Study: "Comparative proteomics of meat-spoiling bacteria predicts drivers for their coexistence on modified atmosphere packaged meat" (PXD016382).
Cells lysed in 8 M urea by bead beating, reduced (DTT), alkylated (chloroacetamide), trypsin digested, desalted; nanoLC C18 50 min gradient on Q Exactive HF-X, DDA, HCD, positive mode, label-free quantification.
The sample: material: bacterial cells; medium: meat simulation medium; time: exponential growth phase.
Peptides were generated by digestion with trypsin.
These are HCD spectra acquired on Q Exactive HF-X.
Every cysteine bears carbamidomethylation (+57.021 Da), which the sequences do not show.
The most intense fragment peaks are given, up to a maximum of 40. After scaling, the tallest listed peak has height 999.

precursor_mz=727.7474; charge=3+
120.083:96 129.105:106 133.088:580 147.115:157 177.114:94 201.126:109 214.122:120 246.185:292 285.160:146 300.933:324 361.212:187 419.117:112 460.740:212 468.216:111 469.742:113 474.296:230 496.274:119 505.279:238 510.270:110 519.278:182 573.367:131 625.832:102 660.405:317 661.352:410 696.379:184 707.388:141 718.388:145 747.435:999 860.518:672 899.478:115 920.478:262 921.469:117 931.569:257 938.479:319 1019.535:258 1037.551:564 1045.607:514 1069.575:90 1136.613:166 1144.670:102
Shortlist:
1. VSGGLHGVGSSVVNALSSVLDVK [99%]
Molecular formula: C94H161N27O32
Precursor error: +18.4 ppm
Bond coverage: 13 of 22
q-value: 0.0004
Observed mass: 2180.220 Da
Marked peaks: y1 = 147.12, y2 = 246.19, y3 = 361.21, y4 = 474.30, y5 = 573.37, y6 = 660.41, y7 = 747.44, y8 = 860.52, y9 = 931.57, y10 = 1045.61, y11 = 1144.67, b8 = 707.39, b11 = 938.48, b11++ = 469.74, b12 = 1037.55, b12++ = 519.28, b13 = 1136.61, b14++ = 625.83, b15++ = 661.35, y1-H2O = 129.11, b11-H2O = 920.48, b11-H2O++ = 460.74, b12-H2O = 1019.54, b12-H2O++ = 510.27, internal-LS = 201.13, internal-VN = 214.12, internal-VNA = 285.16